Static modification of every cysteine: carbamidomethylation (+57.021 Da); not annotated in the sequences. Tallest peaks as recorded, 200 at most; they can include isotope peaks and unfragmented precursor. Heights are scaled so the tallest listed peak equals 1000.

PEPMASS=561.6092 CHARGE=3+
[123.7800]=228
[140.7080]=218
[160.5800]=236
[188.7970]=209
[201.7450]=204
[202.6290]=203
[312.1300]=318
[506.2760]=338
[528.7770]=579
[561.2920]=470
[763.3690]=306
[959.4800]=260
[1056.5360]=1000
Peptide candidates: {"SDISSHPPVEGAYAPR": "strong, 90%"}
Modified residues: none
Molecular formula: C73H111N21O25
Theoretical neutral mass: 1681.8060 Da
Error: -0.1 ppm
Organism: Rattus norvegicus
Order not shown by the fragments: S1-H6, P8-V9, E10-A12, Y13-R16
Assignments:
internal SSH	312.1300
y4	506.2760
y10 2+	528.7770
y7	763.3690
y9	959.4800
y10	1056.5360

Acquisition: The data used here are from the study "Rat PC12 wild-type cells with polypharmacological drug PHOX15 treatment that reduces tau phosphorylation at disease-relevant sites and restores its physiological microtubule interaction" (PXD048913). Origin (species): Rattus norvegicus. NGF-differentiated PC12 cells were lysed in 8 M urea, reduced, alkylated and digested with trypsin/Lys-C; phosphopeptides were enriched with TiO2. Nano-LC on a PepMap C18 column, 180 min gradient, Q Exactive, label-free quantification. Enzyme used for proteolysis: trypsin. Which instrument? Q Exactive.